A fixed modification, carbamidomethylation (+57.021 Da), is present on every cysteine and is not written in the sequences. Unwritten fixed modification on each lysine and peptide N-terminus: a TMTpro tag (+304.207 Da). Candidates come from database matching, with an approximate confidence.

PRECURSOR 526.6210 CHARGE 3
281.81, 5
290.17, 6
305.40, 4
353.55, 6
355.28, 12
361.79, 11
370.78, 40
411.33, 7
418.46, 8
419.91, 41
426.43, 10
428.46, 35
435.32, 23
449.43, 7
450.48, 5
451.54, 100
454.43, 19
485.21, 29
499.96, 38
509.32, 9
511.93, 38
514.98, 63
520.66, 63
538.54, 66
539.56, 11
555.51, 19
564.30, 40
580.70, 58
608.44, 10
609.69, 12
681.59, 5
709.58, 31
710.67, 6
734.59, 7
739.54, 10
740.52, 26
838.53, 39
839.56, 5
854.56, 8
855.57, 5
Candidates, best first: {"LYQECEK": "80%"}
Precursor neutral mass: 1576.841 Da
Assignments: b(1)+ at 418.46, b(4)++ at 419.91, y(4)-H2O++ at 426.43, y(4)++ at 435.32, y(1)+ at 451.54, precursor-H2O+++ at 520.66, b(6)-H2O++ at 555.51, b(6)++ at 564.30, y(2)+ or y(6)++ at 580.70, a(3)+ at 681.59, b(3)+ at 709.58, b(3)+ 13C at 710.67, y(3)+ at 740.52, b(4)+ at 838.53, b(4)+ 13C at 839.56

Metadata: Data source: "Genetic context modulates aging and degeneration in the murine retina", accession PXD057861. Sample species: Mus musculus. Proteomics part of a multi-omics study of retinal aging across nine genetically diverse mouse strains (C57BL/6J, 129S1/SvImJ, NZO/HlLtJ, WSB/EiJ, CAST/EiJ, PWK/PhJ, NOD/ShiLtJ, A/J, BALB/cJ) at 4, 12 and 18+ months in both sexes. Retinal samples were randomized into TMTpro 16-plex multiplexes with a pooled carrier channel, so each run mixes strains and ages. Conditions of this sample: material: retina; mixed conditions: nine mouse strains at 4, 12 and 18 months, both sexes, plus pooled carrier channel. Enzyme: trypsin. Note that the data were acquired on Orbitrap Eclipse with CID fragmentation. Fragments were measured at unit resolution, so match them within 0.5 m/z.